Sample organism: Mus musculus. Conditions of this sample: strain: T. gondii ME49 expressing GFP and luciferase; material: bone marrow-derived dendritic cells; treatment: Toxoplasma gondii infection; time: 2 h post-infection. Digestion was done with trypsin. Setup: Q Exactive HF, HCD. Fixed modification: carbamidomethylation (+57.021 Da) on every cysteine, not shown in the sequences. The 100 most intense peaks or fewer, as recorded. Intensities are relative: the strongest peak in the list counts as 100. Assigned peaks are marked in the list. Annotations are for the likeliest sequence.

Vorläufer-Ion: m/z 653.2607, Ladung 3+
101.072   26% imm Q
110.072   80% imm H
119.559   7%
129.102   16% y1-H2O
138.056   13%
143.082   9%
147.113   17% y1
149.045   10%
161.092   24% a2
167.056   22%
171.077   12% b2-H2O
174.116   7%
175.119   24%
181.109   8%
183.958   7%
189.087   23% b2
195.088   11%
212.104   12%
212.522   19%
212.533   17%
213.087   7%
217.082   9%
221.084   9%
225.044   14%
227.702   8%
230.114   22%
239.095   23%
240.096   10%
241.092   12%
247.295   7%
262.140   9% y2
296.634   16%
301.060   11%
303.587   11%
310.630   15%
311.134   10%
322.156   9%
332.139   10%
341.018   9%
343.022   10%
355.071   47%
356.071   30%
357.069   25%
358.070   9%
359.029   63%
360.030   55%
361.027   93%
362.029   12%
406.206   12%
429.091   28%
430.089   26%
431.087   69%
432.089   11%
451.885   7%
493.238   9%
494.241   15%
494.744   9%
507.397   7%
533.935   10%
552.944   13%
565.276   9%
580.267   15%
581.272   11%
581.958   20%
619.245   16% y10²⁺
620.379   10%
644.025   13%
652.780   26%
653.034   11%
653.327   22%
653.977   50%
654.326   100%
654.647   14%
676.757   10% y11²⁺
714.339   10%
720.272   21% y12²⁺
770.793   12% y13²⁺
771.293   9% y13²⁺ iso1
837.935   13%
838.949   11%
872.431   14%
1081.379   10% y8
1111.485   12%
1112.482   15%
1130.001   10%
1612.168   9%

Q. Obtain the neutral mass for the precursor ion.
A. It comes to 1956.760 Da, via (m/z − 1.00728) × 3.

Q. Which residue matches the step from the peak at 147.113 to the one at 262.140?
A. The interval measures 115.027 and matches aspartate (D), residue mass 115.027.

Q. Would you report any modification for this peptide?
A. Yes, this peptide carries oxidation on M13.

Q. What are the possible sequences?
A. STQTTSDGVCQSM(+15.99)CHDK
Est. probability: 0.99

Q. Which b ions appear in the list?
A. b2.

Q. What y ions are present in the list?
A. y1, y2, y8, y10, y11, y12 and y13.